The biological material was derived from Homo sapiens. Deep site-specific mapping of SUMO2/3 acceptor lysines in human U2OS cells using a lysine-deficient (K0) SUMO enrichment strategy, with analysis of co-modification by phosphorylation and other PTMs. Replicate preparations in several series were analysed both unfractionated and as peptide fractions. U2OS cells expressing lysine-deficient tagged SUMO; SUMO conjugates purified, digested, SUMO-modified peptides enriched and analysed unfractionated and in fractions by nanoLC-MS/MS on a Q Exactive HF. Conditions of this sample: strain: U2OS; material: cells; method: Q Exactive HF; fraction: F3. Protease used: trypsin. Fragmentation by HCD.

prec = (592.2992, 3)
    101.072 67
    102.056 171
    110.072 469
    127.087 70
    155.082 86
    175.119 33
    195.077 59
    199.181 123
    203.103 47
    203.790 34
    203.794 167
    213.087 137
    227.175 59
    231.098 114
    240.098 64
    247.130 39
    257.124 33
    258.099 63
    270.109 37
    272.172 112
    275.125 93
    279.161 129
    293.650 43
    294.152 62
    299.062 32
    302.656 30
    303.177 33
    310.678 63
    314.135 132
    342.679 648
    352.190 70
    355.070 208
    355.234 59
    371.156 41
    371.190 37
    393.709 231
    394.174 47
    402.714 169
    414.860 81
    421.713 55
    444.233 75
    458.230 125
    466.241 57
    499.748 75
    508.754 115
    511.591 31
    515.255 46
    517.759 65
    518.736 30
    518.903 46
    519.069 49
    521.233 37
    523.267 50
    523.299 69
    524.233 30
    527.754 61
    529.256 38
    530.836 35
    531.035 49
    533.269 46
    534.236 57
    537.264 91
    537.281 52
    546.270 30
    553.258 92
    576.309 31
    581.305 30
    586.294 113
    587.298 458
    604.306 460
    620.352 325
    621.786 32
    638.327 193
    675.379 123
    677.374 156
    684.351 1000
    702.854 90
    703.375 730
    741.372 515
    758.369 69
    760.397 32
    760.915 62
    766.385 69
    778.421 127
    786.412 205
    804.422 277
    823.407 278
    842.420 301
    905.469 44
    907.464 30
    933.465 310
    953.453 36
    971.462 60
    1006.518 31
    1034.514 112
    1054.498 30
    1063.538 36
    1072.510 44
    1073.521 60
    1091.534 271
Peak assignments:
Imm-E 102.06
int(GP-CO) 127.09
int(GP) 155.08
y1 175.12
int(TT) 203.10
int(TE-H2O) 213.09
int(TE) 231.10
y2 272.17
b6-H2O 2+ 293.65
y5 2+ 294.15
b6 2+ 302.66
y6-CH4SO 2+ 310.68
y6 2+ 342.68
b7 2+ 352.19
y7 2+ 371.19
b8-H2O 2+ 393.71
b8 2+ 402.71
y8 2+ 421.71
b9-H2O 2+ 458.23
b10-H2O 2+ 508.75
b5-H2O 515.26
b10 2+ 517.76
y5-CH4SO 523.30
y10-H2O 2+ 527.75
b5 533.27
b11-H2O 2+ 537.26
b11 2+ 546.27
a6 576.31
y11 2+ 586.29
y5 587.30
b6 604.31
y6-CH4SO 620.35
a7 675.38
y7-CH4SO 677.37
y6 684.35
b7 703.38
y7 741.37
y8-CH4SO 778.42
b8-H2O 786.41
b8 804.42
y8 842.42
a9 905.47
y9-CH4SO 907.46
b9 933.47
y9-H2O 953.45
y9 971.46
a10 1006.52
b10 1034.51
y10-H2O 1054.50
a11 1063.54
y10 1072.51
b11-H2O 1073.52
b11 1091.53
Candidates, best first:
1) RTTSSAVTETGPPAM[Oxidation]PR (confidence 99%)
Chemical formula: C72H123N23O27S; Calculated monoisotopic mass: 1773.8679 Da; Precursor mass error: +4.4 ppm; Intensity explained: 70%; Bonds covered: 10 of 16; Protein match: E3 ubiquitin-protein ligase Arkadia (RNF111, Q6ZNA4); Location: 460-476; Organism: Homo sapiens